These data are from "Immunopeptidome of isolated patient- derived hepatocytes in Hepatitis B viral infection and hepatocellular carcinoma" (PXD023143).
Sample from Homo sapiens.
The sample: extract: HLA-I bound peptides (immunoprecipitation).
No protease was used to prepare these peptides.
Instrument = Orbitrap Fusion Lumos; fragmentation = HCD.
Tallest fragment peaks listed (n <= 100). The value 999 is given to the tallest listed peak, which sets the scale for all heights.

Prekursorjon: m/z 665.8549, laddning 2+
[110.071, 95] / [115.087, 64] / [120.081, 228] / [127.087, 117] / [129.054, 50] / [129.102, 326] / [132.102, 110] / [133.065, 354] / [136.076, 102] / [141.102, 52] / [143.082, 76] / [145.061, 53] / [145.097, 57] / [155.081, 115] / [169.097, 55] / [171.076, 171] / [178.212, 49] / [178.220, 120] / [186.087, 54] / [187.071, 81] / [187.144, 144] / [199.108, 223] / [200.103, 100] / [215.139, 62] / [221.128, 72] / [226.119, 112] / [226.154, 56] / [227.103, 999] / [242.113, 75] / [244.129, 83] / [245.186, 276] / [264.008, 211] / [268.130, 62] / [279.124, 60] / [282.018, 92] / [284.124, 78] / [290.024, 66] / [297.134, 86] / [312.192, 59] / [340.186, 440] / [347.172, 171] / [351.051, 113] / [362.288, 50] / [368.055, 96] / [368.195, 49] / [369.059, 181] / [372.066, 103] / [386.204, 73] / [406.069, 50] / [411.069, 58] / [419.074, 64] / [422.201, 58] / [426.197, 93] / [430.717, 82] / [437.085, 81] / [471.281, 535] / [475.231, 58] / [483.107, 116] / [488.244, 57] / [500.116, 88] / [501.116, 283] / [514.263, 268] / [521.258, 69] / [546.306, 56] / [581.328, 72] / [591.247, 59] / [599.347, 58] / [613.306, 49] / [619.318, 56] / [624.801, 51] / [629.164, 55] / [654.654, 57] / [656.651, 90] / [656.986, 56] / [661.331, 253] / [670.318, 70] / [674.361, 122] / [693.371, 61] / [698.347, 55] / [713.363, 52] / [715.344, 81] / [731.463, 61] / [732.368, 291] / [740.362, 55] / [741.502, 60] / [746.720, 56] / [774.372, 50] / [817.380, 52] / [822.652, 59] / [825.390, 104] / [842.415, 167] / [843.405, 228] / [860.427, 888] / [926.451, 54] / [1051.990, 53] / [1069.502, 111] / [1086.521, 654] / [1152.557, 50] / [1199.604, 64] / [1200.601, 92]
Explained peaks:
| m/z | ion |
|---|---|
| 132.102 | y1 |
| 245.186 | y2 |
| 471.281 | y4 |
| 187.071 | b2 |
| 386.204 | b4 |
| 514.263 | b5 |
| 661.331 | b6 |
| 732.368 | b7 |
| 860.427 | b8 |
| 430.717 | b8^2 |
| 1086.521 | b10 |
| 1199.604 | b11 |
| 581.328 | y5-18 |
| 368.195 | b4-18 |
| 715.344 | b7-17 |
| 842.415 | b8-18 |
| 843.405 | b8-17 |
| 422.201 | b8-17^2 |
| 1069.502 | b10-17 |
| 340.186 | PEI internal |
| 347.172 | AQF internal |
| 426.197 | AQPE internal |
| 475.231 | QFAQ internal |
| 120.081 | imm. F |
| 1200.601 | b11+i |
Best candidate: GEKAQFAQPEIL
Confidence: 99%
Molecular formula: C60H95N15O19
Calculated mass: 1329.6929 Da
Precursor error: +1.8 ppm
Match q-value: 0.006
Protein match: Enoyl-CoA hydratase, mitochondrial (ECHS1, P30084)
Stretches of unproven order: G1-E2, K3-A4, P9-E10